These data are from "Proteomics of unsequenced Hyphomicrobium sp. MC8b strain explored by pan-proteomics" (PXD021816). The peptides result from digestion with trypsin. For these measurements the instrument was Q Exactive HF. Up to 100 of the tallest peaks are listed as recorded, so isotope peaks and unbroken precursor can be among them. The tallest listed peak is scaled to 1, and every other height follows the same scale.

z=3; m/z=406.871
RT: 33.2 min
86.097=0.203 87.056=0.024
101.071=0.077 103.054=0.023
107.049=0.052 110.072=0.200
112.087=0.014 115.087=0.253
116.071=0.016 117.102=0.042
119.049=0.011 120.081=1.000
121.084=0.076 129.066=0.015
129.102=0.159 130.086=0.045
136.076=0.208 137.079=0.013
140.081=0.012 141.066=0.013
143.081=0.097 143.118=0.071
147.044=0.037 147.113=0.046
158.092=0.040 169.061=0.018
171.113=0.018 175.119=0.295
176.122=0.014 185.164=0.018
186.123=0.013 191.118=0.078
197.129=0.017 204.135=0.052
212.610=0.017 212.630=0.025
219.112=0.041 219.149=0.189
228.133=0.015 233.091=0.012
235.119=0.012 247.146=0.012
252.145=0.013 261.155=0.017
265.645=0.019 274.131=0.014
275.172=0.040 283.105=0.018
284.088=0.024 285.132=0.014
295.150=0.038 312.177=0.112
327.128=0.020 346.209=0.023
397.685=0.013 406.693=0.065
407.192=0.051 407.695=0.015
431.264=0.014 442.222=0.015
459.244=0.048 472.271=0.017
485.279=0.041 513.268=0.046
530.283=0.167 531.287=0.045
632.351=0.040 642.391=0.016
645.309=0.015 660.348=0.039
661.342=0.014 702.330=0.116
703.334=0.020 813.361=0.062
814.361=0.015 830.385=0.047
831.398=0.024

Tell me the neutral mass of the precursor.
1217.591 Da, found by subtracting 1.00728 from the m/z and multiplying the difference by 3.

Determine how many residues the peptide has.
11 residues.

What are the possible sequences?
AAFVQGDAFHR, probability 99%

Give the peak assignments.
101.071,Q immonium
110.072,H immonium
112.087,R-NH3 immonium
115.087,a2
120.081,F immonium
121.084,F immonium 13C
143.081,b2
158.092,y1-NH3
175.119,y1
176.122,y1 13C
191.118,internal-AF-CO
219.112,internal-AF
228.133,internal-VQ
265.645,y4(2+)
285.132,internal-FH
295.150,y2-NH3
312.177,y2
442.222,y3-NH3
459.244,y3
530.283,y4
531.287,y4 13C
645.309,y5
702.330,y6
703.334,y6 13C
813.361,y7-NH3
814.361,y7-NH3 13C
830.385,y7

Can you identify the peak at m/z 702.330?
Ion: y6. m/z: 702.330. Corresponds to the last 6 residues (GDAFHR), charge 1+.

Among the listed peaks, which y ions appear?
y1, y2, y3, y4, y5, y6 and y7.

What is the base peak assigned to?
The identity of the m/z 120.081 peak is F immonium: the immonium ion of phenylalanine.